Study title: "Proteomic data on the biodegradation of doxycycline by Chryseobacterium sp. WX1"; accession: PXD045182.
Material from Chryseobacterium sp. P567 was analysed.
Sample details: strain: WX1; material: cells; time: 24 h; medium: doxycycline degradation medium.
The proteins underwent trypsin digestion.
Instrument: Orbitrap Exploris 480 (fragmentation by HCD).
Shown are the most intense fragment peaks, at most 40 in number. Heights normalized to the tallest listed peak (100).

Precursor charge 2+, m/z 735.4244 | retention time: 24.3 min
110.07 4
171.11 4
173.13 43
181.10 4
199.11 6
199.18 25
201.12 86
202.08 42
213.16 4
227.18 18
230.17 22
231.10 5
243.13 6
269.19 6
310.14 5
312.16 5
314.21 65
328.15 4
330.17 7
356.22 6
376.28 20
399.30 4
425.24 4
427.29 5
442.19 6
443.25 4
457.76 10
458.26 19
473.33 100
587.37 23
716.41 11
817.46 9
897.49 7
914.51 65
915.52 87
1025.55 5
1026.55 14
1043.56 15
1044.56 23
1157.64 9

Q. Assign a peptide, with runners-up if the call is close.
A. {"TVLIEPTENPK(+229.16)": "99%"}

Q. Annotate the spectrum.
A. 171.11: int PT-CO | 173.13: a2 | 181.10: int PT-H2O | 199.11: int PT | 199.18: int LI-CO | 201.12: b2 | 213.16: int VL | 227.18: int LI | 230.17: intact tag | 231.10: int TE | 243.13: int IE | 310.14: int EPT-H2O | 314.21: b3 | 328.15: int EPT | 356.22: int LIE | 376.28: y1 | 399.30: a4 | 427.29: b4 | 442.19: int PTEN | 457.76: y6++ | 473.33: y2 | 587.37: y3 | 716.41: y4 | 817.46: y5 | 897.49: y6-NH3 | 914.51: y6 | 1025.55: y7-H2O | 1043.56: y7

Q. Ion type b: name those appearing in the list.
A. b2, b3 and b4.

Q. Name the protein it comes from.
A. Iron-sulfur cluster biogenesis protein NfuA (EG352_11340, A0A1Z3W4L4, Chryseobacterium indologenes), residues 3 to 13 (shared; other genes: 1).

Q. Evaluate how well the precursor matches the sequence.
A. That is an error of +0.2 ppm, since the calculated m/z is 735.4243.